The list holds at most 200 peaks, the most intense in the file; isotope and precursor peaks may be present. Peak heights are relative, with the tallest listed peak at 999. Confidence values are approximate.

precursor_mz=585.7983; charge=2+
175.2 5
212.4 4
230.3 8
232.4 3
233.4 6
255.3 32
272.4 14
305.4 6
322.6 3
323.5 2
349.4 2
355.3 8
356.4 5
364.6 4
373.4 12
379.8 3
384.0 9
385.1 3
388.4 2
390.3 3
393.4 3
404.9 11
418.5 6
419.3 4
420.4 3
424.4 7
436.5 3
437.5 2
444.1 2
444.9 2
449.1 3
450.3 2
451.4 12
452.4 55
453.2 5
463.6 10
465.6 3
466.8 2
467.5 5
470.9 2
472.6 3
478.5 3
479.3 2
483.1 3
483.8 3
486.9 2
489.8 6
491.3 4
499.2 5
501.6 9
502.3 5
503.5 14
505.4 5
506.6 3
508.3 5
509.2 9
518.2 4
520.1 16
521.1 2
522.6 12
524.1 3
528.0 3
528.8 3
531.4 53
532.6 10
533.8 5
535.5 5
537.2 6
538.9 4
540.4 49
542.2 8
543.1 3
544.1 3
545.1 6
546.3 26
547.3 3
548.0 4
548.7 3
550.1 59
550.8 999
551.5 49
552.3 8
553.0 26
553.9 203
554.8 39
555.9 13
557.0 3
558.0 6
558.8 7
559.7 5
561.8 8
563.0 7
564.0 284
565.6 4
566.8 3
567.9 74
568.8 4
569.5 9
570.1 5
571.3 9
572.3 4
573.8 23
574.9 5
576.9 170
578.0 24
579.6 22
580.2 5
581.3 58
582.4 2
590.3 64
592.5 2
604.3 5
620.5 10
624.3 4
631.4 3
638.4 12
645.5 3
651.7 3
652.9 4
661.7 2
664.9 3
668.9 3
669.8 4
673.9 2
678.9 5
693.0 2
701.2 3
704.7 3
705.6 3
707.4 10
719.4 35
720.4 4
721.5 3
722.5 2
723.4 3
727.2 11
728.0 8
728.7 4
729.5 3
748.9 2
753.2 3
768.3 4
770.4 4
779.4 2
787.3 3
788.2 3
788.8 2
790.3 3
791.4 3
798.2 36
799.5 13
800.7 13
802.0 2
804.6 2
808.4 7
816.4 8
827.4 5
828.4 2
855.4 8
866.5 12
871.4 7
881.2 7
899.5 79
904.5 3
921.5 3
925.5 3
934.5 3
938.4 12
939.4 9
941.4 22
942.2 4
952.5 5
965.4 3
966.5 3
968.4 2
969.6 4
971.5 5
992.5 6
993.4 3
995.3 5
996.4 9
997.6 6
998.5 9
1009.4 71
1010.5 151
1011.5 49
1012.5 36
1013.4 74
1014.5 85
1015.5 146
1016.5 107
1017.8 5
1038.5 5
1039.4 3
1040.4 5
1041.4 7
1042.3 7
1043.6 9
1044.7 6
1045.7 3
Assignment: (tmtpro)-FEGC(cam)TPR - very likely, 90%
Calculated monoisotopic mass: 1169.5824 Da
Error: -0.3 ppm
Share of listed intensity explained: 12%
Source protein: 2-oxoglutarate and iron-dependent oxygenase domain-containing protein 3 (OGFOD3, Q6PK18)
Taxon: Homo sapiens
Stretches of unproven order: G3-T5, P6-R7
Assignments: 255.3 y2-NH3, 452.4 b1, 453.2 b1 13C, 576.9 prec-H2O(2+), 581.3 b2, 582.4 b2 13C, 590.3 y5, 719.4 y6, 720.4 y6 13C, 899.5 b5

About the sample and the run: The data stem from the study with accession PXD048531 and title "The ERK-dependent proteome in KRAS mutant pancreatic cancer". In terms of species, the sample is from Homo sapiens. Recorded for this sample: material: cultured cells; health: pancreatic ductal adenocarcinoma (KRAS mutant); extract: total peptides (global proteome); multiplexed conditions: SCH772984 1 uM vs vehicle (DMSO), 1 h and 24 h; fraction: 16. The protein sample was treated with trypsin for digestion. Instrument = Orbitrap Fusion Lumos; fragmentation = CID. Fragment m/z values are accurate only to about 0.5.